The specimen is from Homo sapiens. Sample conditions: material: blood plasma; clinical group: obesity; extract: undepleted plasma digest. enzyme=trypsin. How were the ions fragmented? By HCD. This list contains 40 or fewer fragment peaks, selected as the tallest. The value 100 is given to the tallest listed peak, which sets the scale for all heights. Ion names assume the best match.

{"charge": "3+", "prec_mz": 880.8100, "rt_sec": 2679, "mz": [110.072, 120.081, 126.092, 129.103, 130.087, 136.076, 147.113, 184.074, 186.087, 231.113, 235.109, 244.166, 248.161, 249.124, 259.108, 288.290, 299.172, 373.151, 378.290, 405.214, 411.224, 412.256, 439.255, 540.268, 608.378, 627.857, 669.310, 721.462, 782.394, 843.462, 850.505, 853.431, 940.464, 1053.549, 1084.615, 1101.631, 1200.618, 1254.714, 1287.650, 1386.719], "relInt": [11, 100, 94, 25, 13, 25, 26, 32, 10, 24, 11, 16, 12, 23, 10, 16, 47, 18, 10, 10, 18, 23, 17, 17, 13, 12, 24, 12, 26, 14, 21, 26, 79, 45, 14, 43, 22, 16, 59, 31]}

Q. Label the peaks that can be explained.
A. 147.113 (y1); 248.161 (y2); 411.224 (y3); 540.268 (y4); 669.310 (y5); 782.394 (y6); 853.431 (y7); 940.464 (y8); 1053.549 (y9); 1200.618 (y10); 1287.650 (y11); 1386.719 (y12); 186.087 (b2); 299.172 (b3); 412.256 (b4); 608.378 (b6); 721.462 (b7); 850.505 (b8); 1084.615 (b10); 1254.714 (b11); 627.857 (b11++); 129.103 (y1-H2O); 130.087 (y1-NH3); 235.109 (internal SF); 405.214 (internal SFK(ac)); 439.255 (internal PVLE); 120.081 (imm(F)); 126.092 (imm(K(ac)-NH3)); 136.076 (imm(Y))

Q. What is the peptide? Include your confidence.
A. {"QGLLPVLESFK(ac)VSFLSALEEYTK": "confident"}